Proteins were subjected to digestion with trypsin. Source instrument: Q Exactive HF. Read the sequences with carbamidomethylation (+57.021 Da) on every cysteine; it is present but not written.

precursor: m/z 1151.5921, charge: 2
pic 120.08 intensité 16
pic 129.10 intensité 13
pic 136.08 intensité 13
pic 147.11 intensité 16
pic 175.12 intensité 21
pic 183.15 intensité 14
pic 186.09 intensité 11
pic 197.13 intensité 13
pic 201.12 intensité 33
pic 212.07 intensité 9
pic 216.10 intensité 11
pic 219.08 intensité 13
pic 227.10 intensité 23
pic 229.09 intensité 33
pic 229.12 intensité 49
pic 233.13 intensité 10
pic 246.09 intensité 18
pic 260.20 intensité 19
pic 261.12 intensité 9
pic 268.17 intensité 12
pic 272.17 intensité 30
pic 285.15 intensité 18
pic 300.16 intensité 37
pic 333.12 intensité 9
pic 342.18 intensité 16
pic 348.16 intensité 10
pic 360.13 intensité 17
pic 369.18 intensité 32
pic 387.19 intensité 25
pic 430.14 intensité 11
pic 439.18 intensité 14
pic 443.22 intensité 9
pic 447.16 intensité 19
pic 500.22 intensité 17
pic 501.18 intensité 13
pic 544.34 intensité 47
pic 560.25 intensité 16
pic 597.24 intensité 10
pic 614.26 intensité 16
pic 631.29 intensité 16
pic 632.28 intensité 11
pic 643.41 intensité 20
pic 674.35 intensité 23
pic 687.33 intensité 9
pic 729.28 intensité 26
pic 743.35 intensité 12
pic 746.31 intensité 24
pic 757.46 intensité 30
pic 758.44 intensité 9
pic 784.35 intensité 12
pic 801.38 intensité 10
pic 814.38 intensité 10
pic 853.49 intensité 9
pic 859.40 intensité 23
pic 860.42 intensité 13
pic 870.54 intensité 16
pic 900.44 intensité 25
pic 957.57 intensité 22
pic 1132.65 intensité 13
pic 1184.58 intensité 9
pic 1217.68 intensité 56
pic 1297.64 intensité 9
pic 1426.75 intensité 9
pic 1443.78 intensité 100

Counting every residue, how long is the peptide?
A total of 21 residues.

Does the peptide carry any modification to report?
None.

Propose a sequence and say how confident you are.
DLASMNNIPEPYSLNVGQVLK
Estimated confidence: secure

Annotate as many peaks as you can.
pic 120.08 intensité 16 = ?
pic 129.10 intensité 13 = y(1)-H2O+
pic 136.08 intensité 13 = imm Y
pic 147.11 intensité 16 = y(1)+
pic 175.12 intensité 21 = ?
pic 183.15 intensité 14 = ?
pic 186.09 intensité 11 = internal GQ
pic 197.13 intensité 13 = ?
pic 201.12 intensité 33 = a(2)+
pic 212.07 intensité 9 = ?
pic 216.10 intensité 11 = ?
pic 219.08 intensité 13 = internal SM
pic 227.10 intensité 23 = internal PE
pic 229.09 intensité 33 = internal NN
pic 229.12 intensité 49 = b(2)+
pic 233.13 intensité 10 = internal PY-CO
pic 246.09 intensité 18 = internal MN
pic 260.20 intensité 19 = y(2)+
pic 261.12 intensité 9 = internal PY
pic 268.17 intensité 12 = ?
pic 272.17 intensité 30 = ?
pic 285.15 intensité 18 = internal VGQ
pic 300.16 intensité 37 = b(3)+
pic 333.12 intensité 9 = internal SMN
pic 342.18 intensité 16 = internal NNI
pic 348.16 intensité 10 = internal PYS
pic 360.13 intensité 17 = internal MNN
pic 369.18 intensité 32 = b(4)-H2O+
pic 387.19 intensité 25 = b(4)+
pic 430.14 intensité 11 = ?
pic 439.18 intensité 14 = ?
pic 443.22 intensité 9 = ?
pic 447.16 intensité 19 = internal SMNN
pic 500.22 intensité 17 = b(5)-H2O+
pic 501.18 intensité 13 = ?
pic 544.34 intensité 47 = y(5)+
pic 560.25 intensité 16 = ?
pic 597.24 intensité 10 = ?
pic 614.26 intensité 16 = b(6)-H2O+
pic 631.29 intensité 16 = ?
pic 632.28 intensité 11 = b(6)+
pic 643.41 intensité 20 = y(6)+
pic 674.35 intensité 23 = internal PYSLNV
pic 687.33 intensité 9 = ?
pic 729.28 intensité 26 = b(7)-NH3+
pic 743.35 intensité 12 = ?
pic 746.31 intensité 24 = b(7)+
pic 757.46 intensité 30 = y(7)+
pic 758.44 intensité 9 = ?
pic 784.35 intensité 12 = ?
pic 801.38 intensité 10 = ?
pic 814.38 intensité 10 = ?
pic 853.49 intensité 9 = ?
pic 859.40 intensité 23 = b(8)+
pic 860.42 intensité 13 = ?
pic 870.54 intensité 16 = y(8)+
pic 900.44 intensité 25 = ?
pic 957.57 intensité 22 = y(9)+
pic 1132.65 intensité 13 = ?
pic 1184.58 intensité 9 = ?
pic 1217.68 intensité 56 = y(11)+
pic 1297.64 intensité 9 = ?
pic 1426.75 intensité 9 = y(13)-NH3+
pic 1443.78 intensité 100 = y(13)+

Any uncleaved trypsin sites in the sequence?
No, none.

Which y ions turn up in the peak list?
y1, y2, y5, y6, y7, y8, y9, y11 and y13.

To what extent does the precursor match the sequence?
+0.9 ppm, based on a calculated m/z of 1151.5910.

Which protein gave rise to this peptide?
Lipoprotein (nlpD, B4F222, Proteus mirabilis), residues 151 to 171.